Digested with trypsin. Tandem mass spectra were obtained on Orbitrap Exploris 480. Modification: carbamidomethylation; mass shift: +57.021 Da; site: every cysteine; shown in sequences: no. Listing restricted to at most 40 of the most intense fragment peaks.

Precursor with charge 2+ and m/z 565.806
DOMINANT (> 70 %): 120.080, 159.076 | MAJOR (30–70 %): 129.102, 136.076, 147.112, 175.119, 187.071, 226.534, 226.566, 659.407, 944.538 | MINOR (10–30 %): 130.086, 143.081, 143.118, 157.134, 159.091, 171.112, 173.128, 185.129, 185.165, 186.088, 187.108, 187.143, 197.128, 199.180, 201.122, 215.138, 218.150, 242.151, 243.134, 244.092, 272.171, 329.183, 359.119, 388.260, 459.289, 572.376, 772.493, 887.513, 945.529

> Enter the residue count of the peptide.
Residues: 12.

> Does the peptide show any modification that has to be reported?
No, there is none to report.

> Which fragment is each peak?
- 147.11: y1
- 218.15: y2
- 459.29: y5
- 572.38: y6
- 659.41: y7
- 772.49: y8
- 887.51: y9
- 944.54: y10
- 187.07: b2
- 244.09: b3
- 359.12: b4
- 129.10: y1-H2O
- 130.09: y1-NH3
- 201.12: y2-NH3
- 159.08: a2
- 143.12: GI-CO internal
- 157.13: IA-CO internal
- 171.11: GI internal
- 185.13: IA internal
- 242.15: IAG internal
- 329.18: SIAG internal

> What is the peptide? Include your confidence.
DAGDLSIAGIAK 0.99

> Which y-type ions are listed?
y1, y2, y5, y6, y7, y8, y9 and y10.

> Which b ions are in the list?
b2, b3 and b4.